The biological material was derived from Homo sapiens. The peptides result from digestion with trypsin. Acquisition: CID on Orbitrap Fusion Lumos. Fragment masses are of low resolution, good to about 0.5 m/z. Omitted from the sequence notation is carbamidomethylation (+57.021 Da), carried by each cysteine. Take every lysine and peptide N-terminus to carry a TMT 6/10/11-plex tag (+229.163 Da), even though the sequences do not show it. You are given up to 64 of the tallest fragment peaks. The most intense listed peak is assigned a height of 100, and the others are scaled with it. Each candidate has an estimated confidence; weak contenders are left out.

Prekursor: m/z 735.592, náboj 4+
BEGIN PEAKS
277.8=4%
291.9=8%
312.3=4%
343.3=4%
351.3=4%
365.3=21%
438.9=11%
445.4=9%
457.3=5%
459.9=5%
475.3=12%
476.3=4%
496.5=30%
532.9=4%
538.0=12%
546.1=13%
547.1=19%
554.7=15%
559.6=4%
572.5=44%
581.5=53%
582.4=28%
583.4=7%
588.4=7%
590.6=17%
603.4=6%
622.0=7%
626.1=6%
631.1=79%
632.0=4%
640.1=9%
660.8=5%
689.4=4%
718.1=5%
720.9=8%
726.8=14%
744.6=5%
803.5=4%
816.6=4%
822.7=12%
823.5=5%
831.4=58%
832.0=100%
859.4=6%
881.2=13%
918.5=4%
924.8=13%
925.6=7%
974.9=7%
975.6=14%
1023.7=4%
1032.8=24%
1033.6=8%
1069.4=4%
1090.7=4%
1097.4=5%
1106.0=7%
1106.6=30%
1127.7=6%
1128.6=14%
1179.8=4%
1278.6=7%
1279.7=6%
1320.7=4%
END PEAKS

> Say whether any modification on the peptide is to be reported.
None to report.

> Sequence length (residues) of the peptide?
Peptide length = 23 residues.

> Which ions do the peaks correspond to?
291.9 (b3^2+), 312.3 (y2), 365.3 (b4^2+), 438.9 (b5^2+), 445.4 (b2), 457.3 (y3-18), 459.9 (y7^2+), 475.3 (y3), 476.3 (y3 M+1), 496.5 (b6^2+), 546.1 (y9^2+), 547.1 (b7^2+), 554.7 (y14^3+), 588.4 (y4), 590.6 (b8^2+), 603.4 (y10^2+), 631.1 (b9-18^2+), 640.1 (b9^2+), 660.8 (y11^2+), 689.4 (y5), 803.5 (y6), 831.4 (y14^2+), 881.2 (y15^2+), 918.5 (y7), 924.8 (y16^2+), 1032.8 (y18^2+), 1090.7 (y9), 1106.0 (y19^2+), 1278.6 (b9), 1279.7 (b9 M+1), 1320.7 (y11)

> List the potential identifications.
{"SQHFFDTSVPLMDDGDDNTLYHR": 0.99}

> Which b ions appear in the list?
b2, b3, b4, b5, b6, b7, b8 and b9.